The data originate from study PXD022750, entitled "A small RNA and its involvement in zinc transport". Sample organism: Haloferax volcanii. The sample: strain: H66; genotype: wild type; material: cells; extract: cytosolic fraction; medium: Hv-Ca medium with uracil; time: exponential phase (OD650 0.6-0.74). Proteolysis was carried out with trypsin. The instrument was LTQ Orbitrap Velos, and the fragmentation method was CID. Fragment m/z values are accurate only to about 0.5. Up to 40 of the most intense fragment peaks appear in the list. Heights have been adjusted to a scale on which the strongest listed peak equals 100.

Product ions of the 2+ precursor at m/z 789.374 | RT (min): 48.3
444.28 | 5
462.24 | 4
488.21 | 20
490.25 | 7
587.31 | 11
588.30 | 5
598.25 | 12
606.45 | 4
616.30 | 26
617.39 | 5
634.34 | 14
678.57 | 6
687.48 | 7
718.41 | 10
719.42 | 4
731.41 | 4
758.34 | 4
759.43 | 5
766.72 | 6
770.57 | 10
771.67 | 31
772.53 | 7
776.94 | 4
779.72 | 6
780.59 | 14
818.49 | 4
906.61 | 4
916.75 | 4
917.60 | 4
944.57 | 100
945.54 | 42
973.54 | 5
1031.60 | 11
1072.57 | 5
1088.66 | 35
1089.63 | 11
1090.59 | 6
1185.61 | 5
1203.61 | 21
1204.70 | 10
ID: GFGLDGSPEMVQNAR (99%)
Explained intensity: 77%
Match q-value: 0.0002
Precursor neutral mass: 1576.733 Da
Residues the ladder does not order: G1-F2, G3-L4, Q12-R15
Annotation: 488.21 y4, 587.31 y5 +V, 718.41 y6 +M, 944.57 y8 +PE, 1031.60 y9 +S, 1088.66 y10 +G, 1203.61 y11 +D, 687.48 y13^2 +GL, 490.25 b5, 634.34 b7 +GS, 731.41 b8 +P, 1090.59 b11 +EMV, 1185.61 y11-H2O, 616.30 b7-H2O, 973.54 b10-H2O, 1072.57 b11-H2O, 462.24 a5, 606.45 a7, 780.59 precursor-H2O^2, 588.30 y5 M+1, 617.39 b7-H2O M+1, 719.42 y6 M+1, 945.54 y8 M+1, 1089.63 y10 M+1, 1204.70 y11 M+1